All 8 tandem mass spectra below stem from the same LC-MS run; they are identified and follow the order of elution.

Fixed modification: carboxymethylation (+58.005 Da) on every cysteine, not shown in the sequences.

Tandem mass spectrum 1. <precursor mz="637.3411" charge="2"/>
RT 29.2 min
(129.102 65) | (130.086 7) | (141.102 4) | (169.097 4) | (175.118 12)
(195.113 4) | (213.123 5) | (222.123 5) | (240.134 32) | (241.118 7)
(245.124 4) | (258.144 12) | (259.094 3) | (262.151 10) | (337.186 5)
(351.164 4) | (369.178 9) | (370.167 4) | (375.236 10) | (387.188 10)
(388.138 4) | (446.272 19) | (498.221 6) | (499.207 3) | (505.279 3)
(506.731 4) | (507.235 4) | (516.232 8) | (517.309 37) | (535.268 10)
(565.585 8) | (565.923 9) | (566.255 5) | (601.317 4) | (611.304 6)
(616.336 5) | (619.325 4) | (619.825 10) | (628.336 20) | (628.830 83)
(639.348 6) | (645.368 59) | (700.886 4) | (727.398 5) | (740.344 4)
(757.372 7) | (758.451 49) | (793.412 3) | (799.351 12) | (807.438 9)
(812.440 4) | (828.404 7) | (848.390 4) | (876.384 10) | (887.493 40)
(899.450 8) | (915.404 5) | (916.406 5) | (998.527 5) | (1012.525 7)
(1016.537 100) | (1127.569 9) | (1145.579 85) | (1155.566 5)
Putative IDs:
1) KEEELQAALSR, near certain, 99%
Precursor mass error: +0.2 ppm
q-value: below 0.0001
Peak identities:
  175.118 y1 +R
  262.151 y2 +S
  375.236 y3 +L
  446.272 y4 +A
  517.309 y5 +A
  645.368 y6 +Q
  758.451 y7 +L
  887.493 y8 +E
  1016.537 y9 +E
  1145.579 y10 +E
  258.144 b2 +KE
  387.188 b3 +E
  516.232 b4 +E
  757.372 b6 +LQ
  828.404 b7 +A
  899.450 b8 +A
  1012.525 b9 +L
  245.124 y2-NH3
  998.527 y9-H2O
  1127.569 y10-H2O
  240.134 b2-H2O
  241.118 b2-NH3
  369.178 b3-H2O
  498.221 b4-H2O
  499.207 b4-NH3
  611.304 b5-H2O
  740.344 b6-NH3
  628.336 precursor-H2O²⁺
  628.830 precursor-NH3²⁺
  259.094 internal EE
  388.138 internal EEE

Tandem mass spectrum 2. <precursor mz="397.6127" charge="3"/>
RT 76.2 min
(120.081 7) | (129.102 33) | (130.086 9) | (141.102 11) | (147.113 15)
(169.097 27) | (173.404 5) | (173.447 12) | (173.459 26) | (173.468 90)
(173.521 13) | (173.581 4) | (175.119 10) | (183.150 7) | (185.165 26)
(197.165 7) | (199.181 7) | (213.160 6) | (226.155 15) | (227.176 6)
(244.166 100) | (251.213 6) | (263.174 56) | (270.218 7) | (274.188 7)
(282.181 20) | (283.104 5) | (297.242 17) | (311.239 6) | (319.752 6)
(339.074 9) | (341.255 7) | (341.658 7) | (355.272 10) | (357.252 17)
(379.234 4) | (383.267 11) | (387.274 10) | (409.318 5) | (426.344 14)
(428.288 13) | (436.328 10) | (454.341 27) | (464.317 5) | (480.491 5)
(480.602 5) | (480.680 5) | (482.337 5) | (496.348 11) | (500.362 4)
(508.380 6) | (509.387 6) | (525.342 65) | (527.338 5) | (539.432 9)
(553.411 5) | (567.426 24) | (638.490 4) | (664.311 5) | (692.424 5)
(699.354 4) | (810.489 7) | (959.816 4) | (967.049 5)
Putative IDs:
1) VIKLLVPALPK, near certain, 99%
Precursor mass error: +0.0 ppm
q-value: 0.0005
Protein match: BPI fold containing family B member 1 (BPIFB1, A0A4X1T1S8)
Position in protein: 179-189
Peak identities:
  147.113 y1 +K
  244.166 y2 +P
  357.252 y3 +L
  428.288 y4 +A
  525.342 y5 +P
  263.174 y5²⁺
  213.160 b2 +VI
  341.255 b3 +K
  454.341 b4 +L
  567.426 b5 +L
  129.102 y1-H2O
  130.086 y1-NH3
  226.155 y2-H2O
  436.328 b4-H2O
  185.165 a2
  426.344 a4
  539.432 a5
  141.102 internal PA-CO
  169.097 internal PA
  199.181 internal LL-CO
  227.176 internal LL
  282.181 internal PAL
  355.272 internal IKL
  379.234 internal PALP

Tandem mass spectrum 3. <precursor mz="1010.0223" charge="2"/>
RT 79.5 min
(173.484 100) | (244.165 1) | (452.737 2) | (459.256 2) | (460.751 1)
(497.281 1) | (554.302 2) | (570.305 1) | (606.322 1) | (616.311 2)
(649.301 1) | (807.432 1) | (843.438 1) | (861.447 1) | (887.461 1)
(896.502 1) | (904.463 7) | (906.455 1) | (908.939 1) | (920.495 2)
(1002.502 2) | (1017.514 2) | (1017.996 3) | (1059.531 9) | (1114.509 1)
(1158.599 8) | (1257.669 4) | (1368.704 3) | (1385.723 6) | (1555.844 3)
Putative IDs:
1) FTGSAGIQVVGDDLTVTNPK, very likely, 90%
Precursor mass error: -1.0 ppm
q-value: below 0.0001
Peak identities:
  244.165 y2 +PK
  459.256 y4 +TN
  1002.502 y9
  1059.531 y10 +G
  1158.599 y11 +V
  1257.669 y12 +V
  1385.723 y13 +Q
  1555.844 y15 +GI
  861.447 b9
  1368.704 y13-NH3
  616.311 b7-H2O
  843.438 b9-H2O

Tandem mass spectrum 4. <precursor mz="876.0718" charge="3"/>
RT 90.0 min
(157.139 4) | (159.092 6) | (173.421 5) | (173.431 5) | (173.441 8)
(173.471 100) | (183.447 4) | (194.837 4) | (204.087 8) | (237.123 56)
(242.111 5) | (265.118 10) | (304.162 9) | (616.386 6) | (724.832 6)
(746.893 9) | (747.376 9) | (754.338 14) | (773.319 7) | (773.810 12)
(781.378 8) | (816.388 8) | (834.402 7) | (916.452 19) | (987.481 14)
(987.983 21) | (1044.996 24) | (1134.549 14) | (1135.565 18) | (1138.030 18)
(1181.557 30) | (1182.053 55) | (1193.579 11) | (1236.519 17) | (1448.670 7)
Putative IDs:
1) TYSWDNAQVILVGNKCDLEDER, very likely, 90%
Precursor mass error: -3.1 ppm
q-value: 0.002
Protein match: small monomeric GTPase (RAB3D, A0A8D0M3Z4)
Position in protein: 122-143
Peak identities:
  304.162 y2 +ER
  1236.519 y10
  1448.670 y12 +LV
  724.832 y12²⁺
  781.378 y13²⁺ +I
  987.481 y17²⁺
  1044.996 y18²⁺ +D
  1138.030 y19²⁺ +W
  1181.557 y20²⁺ +S
  265.118 b2 +TY
  237.123 a2
  159.092 Imm-W
  987.983 y17²⁺+i
  1182.053 y20²⁺+i

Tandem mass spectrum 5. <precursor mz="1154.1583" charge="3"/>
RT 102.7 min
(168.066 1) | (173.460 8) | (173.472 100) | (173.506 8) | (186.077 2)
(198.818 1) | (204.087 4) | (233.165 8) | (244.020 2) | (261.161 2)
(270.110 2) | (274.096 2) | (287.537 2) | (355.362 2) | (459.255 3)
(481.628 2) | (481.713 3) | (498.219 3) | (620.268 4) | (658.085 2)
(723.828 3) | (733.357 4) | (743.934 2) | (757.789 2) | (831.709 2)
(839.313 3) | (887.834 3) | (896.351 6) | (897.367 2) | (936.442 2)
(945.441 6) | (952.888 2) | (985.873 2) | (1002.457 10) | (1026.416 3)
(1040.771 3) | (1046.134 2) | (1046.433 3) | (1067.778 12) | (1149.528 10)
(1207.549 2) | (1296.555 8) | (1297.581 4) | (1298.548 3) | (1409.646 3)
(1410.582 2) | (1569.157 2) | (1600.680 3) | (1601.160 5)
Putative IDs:
1) LFPDGLDQTDM[+15.9949]HGDSEYNIM[+15.9949]FGPDICGPGTK, very likely, 90%
Precursor mass error: -1.5 ppm
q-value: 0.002
Protein match: Calreticulin (CALR, P28491)
Position in protein: 112-142
Peak identities:
  459.255 y5
  620.268 y6 +C
  733.357 y7 +I
  945.441 y9 +PD
  1002.457 y10 +G
  1149.528 y11 +F
  1296.555 y12 +M[+15.9949]
  1409.646 y13 +I
  1600.680 y29²⁺
  261.161 b2 +LF
  1026.416 b18²⁺
  1298.548 b23-NH3²⁺
  233.165 a2
  270.110 internal PDG
  498.219 internal PDGLD

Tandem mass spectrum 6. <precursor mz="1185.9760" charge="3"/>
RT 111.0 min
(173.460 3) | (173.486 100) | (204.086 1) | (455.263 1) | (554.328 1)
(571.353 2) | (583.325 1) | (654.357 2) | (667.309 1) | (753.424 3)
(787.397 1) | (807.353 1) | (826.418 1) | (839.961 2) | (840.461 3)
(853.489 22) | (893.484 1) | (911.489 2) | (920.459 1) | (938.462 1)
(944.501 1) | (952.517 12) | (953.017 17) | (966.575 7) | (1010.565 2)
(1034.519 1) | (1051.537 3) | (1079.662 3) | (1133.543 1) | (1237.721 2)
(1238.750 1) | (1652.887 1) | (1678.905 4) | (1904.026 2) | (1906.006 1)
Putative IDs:
1) AQAALQAVSAVQSGSLGLPGAPTNEGTILPGQSPVLR, very likely, 90%
Precursor mass error: +0.1 ppm
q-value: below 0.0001
Peak identities:
  571.353 y5
  853.489 y8 +PGQ
  966.575 y9 +L
  1079.662 y10 +I
  1237.721 y12 +GT
  1678.905 y16
  839.961 y16²⁺
  1904.026 y19 +PGA
  952.517 y19²⁺
  455.263 b5
  583.325 b6 +Q
  654.357 b7 +A
  753.424 b8 +V
  840.461 b9 +S
  911.489 b10 +A
  1010.565 b11 +V
  1652.887 b18
  554.328 y5-NH3
  893.484 b10-H2O
  953.017 y19²⁺+i

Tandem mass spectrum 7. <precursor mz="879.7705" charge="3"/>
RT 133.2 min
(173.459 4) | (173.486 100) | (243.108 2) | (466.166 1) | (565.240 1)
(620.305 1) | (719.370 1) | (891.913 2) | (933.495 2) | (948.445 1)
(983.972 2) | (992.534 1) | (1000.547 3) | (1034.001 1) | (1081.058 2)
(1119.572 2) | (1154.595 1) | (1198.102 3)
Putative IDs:
1) NQSFCPTVNLDKLWTLVSEQTR, very likely, 90%
Precursor mass error: -0.3 ppm
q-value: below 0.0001
Peak identities:
  620.305 y5
  719.370 y6 +V
  933.495 y8 +TL
  1119.572 y9 +W
  1000.547 y17²⁺
  1081.058 y18²⁺ +C
  1154.595 y19²⁺ +F
  1198.102 y20²⁺ +S
  243.108 b2 +NQ

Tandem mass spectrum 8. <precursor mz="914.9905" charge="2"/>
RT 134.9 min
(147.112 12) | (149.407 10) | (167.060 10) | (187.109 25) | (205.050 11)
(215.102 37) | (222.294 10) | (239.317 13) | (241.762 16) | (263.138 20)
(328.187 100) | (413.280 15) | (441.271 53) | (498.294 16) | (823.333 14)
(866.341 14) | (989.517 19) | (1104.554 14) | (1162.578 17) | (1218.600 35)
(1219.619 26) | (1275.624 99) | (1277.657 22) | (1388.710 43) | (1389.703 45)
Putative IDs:
1) DVLILGGGDGGILCEIVK, very likely, 90%
Precursor mass error: +0.7 ppm
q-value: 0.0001
Peak identities:
  147.112 y1 +K
  989.517 y9
  1104.554 y10 +D
  1218.600 y12 +GG
  1275.624 y13 +G
  1388.710 y14 +L
  215.102 b2 +DV
  328.187 b3 +L
  441.271 b4 +I
  187.109 a2
  1389.703 y14+i

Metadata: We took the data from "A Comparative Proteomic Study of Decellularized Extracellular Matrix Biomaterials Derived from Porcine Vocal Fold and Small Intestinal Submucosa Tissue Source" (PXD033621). Material from Sus scrofa was analysed. For digestion, trypsin was used. Instrument of acquisition: Orbitrap Fusion.